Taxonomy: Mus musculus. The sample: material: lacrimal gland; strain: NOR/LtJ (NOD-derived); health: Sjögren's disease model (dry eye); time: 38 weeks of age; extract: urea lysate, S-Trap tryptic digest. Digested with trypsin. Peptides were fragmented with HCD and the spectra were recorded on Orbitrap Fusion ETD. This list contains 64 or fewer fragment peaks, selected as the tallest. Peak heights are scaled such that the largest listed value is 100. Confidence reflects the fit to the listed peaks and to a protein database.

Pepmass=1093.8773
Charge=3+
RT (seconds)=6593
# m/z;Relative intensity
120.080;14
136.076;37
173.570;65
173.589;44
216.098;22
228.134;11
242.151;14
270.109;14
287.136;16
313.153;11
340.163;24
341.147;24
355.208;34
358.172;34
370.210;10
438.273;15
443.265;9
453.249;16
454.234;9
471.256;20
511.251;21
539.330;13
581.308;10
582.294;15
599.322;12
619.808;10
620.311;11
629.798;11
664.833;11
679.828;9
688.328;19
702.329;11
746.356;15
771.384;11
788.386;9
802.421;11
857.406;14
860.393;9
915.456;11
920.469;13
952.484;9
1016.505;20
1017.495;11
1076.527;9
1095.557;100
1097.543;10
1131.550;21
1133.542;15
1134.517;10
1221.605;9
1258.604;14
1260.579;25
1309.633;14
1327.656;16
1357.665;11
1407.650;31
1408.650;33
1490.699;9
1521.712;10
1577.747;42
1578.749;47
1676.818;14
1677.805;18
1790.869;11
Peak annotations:
355.21: y3 +HAK
539.33: y5 +AI
688.33: y6 +C[+45.9877]
915.46: y8 +NL
1016.51: y9 +T
1260.58: y11 +ED
1407.65: y12 +F
1577.75: y14 +GL
1676.82: y15 +V
216.10: b2 +QS
287.14: b3 +A
358.17: b4 +A
471.26: b5 +I
599.32: b7 +GA
1327.66: b14
270.11: b3-17
340.16: b4-18
341.15: b4-17
453.25: b5-18
454.23: b5-17
511.25: b6-17
581.31: b7-18
582.29: b7-17
952.48: b10-17
1309.63: b14-18
443.27: a5
228.13: int. NL
242.15: int. LQ
370.21: int. GALQ
120.08: Imm-F
136.08: Imm-Y
1408.65: y12 iso1
1578.75: y14 iso1
Hits:
#1 QSAAIGALQEASEAYLVGLFEDTNLC[+45.9877]AIHAK (prob. 0.99)
PTMs: methylthio (MMTS) blocking on C26 | Molecular formula: C143H227N37O47S2 | Calculated mass: 3278.5951 Da | Cleavages seen: 15 of 30 | Termini: one end was not made by the enzyme | Order not shown by the fragments: Q1-S2, G6-A7, L8-A14, Y15-L16, G18-L19, E21-D22, N24-L25, A27-I28, H29-K31